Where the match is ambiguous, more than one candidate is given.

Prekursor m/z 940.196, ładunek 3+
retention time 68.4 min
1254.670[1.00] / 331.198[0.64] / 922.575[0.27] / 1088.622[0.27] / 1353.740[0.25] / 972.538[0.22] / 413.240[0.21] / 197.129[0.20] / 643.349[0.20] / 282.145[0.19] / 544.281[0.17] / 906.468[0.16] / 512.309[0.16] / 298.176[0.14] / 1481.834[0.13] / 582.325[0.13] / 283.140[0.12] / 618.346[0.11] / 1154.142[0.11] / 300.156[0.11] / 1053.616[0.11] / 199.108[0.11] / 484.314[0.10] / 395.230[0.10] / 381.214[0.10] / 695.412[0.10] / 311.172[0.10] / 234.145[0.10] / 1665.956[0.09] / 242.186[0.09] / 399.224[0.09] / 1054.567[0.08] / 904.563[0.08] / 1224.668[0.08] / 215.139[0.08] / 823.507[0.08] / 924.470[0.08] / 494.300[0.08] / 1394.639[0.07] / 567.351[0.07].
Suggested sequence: VPTTLMPVNTVALKVPANPASVSTVPSK
Confidence: 99%
Elemental formula: C126H216N32O38S
Calculated monoisotopic mass: 2817.5674 Da
Bonds covered: 15 of 27
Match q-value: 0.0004
Species: Homo sapiens
Order not shown by the fragments: V1-P2, P7-T10, P16-N18, P19-V22, S23-V25, S27-K28
Marked peaks: y2 +SK 234.145, y3 +P 331.198, y6 +STV 618.346, y10 972.538, y13 +PAN 1254.670, y14 +V 1353.740, y15 +K 1481.834, y17 +AL 1665.956, y22^2+ 1088.622, y23^2+ +M 1154.142, b2 +VP 197.129, b3 +T 298.176, b4 +T 399.224, b5 +L 512.309, b6 +M 643.349, b10 1054.567, b12 +VA 1224.668, y4-NH3 413.240, b4-H2O 381.214, b5-H2O 494.300, a5 484.314, int PT 199.108, int TL 215.139, int LK 242.186, int PTT-H2O 282.145, int PAN 283.140, int PTT 300.156, int PVN 311.172, int PTTLM 544.281, int PVNTVA 582.325

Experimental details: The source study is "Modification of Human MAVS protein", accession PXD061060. The sample is from Homo sapiens. Conditions of this sample: strain: HEK293; material: immunoprecipitated MAVS protein gel band; genotype: MAVS overexpression (plasmid transfection); time: 24 h after transfection; extract: MAVS immunoprecipitation, in-gel trypsin digest. Proteins were cut into peptides with trypsin. Run on Orbitrap Exploris 480, fragmented with HCD.